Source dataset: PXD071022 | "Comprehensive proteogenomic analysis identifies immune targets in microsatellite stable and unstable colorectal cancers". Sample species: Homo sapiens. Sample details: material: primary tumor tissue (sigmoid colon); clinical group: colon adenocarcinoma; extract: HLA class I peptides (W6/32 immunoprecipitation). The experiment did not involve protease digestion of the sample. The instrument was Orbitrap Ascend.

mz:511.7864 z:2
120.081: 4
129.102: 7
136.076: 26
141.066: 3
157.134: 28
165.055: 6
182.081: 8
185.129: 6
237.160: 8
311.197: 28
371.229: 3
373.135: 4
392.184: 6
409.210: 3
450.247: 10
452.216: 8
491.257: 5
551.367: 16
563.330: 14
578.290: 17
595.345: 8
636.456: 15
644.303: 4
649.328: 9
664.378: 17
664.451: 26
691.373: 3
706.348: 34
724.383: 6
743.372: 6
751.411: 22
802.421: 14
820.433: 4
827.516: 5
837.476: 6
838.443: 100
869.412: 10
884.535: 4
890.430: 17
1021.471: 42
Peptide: ALSSTIQRF, 99%
PTMs: none
Molecular formula: C45H75N13O14
Calculated mass: 1021.5556 Da
Intensity explained: 36%
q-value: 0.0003
Protein match: Methanethiol oxidase (SELENBP1, Q13228)
Residues whose order the peaks leave open: A1-L2, Q7-F9
Peak assignments: [(450.247, "y3"), (563.330, "y4"), (664.378, "y5"), (751.411, "y6"), (838.443, "y7"), (185.129, "b2"), (820.433, "y7-H2O"), (157.134, "a2"), (120.081, "immonium F")]